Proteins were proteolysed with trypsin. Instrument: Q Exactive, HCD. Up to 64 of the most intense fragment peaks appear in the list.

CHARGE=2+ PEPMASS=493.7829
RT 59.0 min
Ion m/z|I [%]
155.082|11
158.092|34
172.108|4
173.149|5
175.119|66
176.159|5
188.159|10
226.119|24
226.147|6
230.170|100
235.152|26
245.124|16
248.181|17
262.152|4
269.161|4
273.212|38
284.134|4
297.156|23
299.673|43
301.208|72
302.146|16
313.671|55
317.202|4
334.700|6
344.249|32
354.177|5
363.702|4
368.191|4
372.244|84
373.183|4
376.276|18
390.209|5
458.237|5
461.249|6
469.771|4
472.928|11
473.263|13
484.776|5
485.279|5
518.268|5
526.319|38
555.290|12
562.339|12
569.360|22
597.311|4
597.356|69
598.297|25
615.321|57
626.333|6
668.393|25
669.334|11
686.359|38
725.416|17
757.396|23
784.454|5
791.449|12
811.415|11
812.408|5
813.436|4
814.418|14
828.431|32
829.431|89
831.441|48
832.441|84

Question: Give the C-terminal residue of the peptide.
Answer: Arginine, R.

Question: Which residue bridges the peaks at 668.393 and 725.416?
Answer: The distance between the peaks is 57.023, which fits the residue mass of glycine (G), 57.021.

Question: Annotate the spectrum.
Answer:
m/z 155.08: PG internal
m/z 158.09: y1-NH3
m/z 175.12: y1
m/z 226.12: APG internal
m/z 230.17: tag ion
m/z 245.12: y2-NH3
m/z 262.15: y2
m/z 273.21: a1
m/z 297.16: APGA internal
m/z 301.21: b1
m/z 302.15: y3-NH3
m/z 344.25: a2
m/z 354.18: PGAAG internal
m/z 372.24: b2
m/z 373.18: y4-NH3
m/z 390.21: y4
m/z 461.25: y5
m/z 484.78: p-H2O++
m/z 485.28: p-H2O++ M+1
m/z 518.27: y6
m/z 526.32: b4
m/z 569.36: a5
m/z 597.31: y7-H2O
m/z 597.36: b5
m/z 598.30: y7-NH3
m/z 615.32: y7
m/z 668.39: b6
m/z 669.33: y8-NH3
m/z 686.36: y8
m/z 725.42: b7

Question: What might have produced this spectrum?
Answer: [TMT6plex]-AAPGAAGSR
Assignment confidence: 0.99

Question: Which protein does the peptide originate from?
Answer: Histone H1.10 (H1-10, Q92522), residues 147 to 155.